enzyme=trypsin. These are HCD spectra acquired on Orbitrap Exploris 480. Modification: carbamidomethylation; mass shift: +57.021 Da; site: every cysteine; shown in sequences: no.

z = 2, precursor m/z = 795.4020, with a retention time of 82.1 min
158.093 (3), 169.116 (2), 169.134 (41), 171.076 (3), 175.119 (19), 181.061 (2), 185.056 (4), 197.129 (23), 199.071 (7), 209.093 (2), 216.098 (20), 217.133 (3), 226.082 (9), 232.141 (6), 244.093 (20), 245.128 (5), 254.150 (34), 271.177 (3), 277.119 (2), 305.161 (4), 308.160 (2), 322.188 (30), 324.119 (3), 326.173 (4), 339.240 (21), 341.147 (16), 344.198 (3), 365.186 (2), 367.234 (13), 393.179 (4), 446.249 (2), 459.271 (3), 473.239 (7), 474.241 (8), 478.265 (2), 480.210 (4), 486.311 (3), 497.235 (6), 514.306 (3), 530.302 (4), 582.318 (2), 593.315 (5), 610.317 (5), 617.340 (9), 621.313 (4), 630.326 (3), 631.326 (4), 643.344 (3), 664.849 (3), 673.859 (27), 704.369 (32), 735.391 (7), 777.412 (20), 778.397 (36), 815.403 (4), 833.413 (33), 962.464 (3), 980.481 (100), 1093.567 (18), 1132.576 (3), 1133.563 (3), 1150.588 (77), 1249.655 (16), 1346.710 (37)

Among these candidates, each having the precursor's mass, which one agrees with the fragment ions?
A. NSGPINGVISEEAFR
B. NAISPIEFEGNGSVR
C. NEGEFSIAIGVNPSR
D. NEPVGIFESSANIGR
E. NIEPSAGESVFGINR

D (NEPVGIFESSANIGR). b and y ions matched to peaks: 2 for A, 1 for B, 5 for C, 17 for D and 2 for E.

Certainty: 99%
Peak labels:
m/z 175.119: y1
m/z 232.141: y2
m/z 459.271: y4
m/z 530.302: y5
m/z 617.340: y6
m/z 704.369: y7
m/z 833.413: y8
m/z 980.481: y9
m/z 1093.567: y10
m/z 1150.588: y11
m/z 1249.655: y12
m/z 1346.710: y13
m/z 673.859: y13²⁺
m/z 244.093: b2
m/z 341.147: b3
m/z 497.235: b5
m/z 610.317: b6
m/z 158.093: y1-NH3
m/z 815.403: y8-H2O
m/z 962.464: y9-H2O
m/z 1132.576: y11-H2O
m/z 1133.563: y11-NH3
m/z 664.849: y13-H2O²⁺
m/z 226.082: b2-H2O
m/z 324.119: b3-NH3
m/z 480.210: b5-NH3
m/z 216.098: a2
m/z 169.134: int(PV-CO)
m/z 197.129: int(PV)
m/z 254.150: int(PVG)
m/z 277.119: int(FE)
m/z 308.160: int(EPV-H2O)
m/z 326.173: int(EPV)
m/z 367.234: int(PVGI)
m/z 514.306: int(PVGIF)
m/z 643.344: int(PVGIFE)